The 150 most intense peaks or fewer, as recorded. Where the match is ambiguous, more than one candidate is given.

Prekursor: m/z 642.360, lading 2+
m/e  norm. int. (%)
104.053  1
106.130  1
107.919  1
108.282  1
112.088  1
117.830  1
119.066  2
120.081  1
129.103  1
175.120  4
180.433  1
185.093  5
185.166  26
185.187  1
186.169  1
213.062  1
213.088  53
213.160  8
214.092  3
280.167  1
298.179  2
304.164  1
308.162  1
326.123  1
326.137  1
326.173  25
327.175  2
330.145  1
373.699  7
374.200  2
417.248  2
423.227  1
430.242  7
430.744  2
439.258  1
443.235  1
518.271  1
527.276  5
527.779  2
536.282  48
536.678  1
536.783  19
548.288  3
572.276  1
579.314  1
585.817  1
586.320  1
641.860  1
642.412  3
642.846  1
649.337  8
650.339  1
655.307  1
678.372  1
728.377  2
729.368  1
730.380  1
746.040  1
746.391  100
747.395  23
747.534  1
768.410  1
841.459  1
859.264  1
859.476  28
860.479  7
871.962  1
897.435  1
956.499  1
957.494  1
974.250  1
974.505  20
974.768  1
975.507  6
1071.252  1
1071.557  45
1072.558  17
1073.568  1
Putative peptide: LVPDLPTMLER [0.99]
Mods: none | Monoisotopic mass: 1282.6955 Da | Explained intensity: 94% | Bond coverage: 10 of 10 | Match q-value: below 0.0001 | Source protein: LUD domain-containing protein (C3Y92_12610, A0A4P6HLK6) | Residues: 165-175 | Order taken from the database: none
Peak identities:
* 175.120 = y1+
* 304.164 = y2+
* 417.248 = y3+
* 548.288 = y4+
* 649.337 = y5+
* 746.391 = y6+
* 373.699 = y6++
* 859.476 = y7+
* 430.242 = y7++
* 974.505 = y8+
* 1071.557 = y9+
* 536.282 = y9++
* 585.817 = y10++
* 213.160 = b2+
* 728.377 = y6-H2O+
* 729.368 = y6-NH3+
* 841.459 = y7-H2O+
* 956.499 = y8-H2O+
* 527.276 = y9-H2O++
* 185.166 = a2+
* 185.093 = internal PD-CO
* 213.088 = internal PD
* 326.173 = internal PDL
* 423.227 = internal PDLP
* 443.235 = internal LPTM
* 572.276 = internal PTMLE
* 104.053 = M immonium
* 112.088 = R-NH3 immonium
* 186.169 = a2+ iso1
* 214.092 = internal PD iso1
* 327.175 = internal PDL iso1
* 374.200 = y6++ iso1
* 430.744 = y7++ iso1
* 527.779 = y9-H2O++ iso1
* 536.783 = y9++ iso1
* 586.320 = y10++ iso1
* 650.339 = y5+ iso1
* 747.395 = y6+ iso1
* 860.479 = y7+ iso1
* 975.507 = y8+ iso1
* 1072.558 = y9+ iso1
* 1073.568 = y9+ iso2

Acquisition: Recorded for this sample: material: cells; genotype: wild type; treatment: electron donor: ethanol; dose: 20 mM; medium: sulfate basal medium with cobalt and vitamin B12; time: mid-exponential phase. Cleavage enzyme: trypsin. Fragmentation was carried out by HCD, with Orbitrap Exploris 480 as the instrument.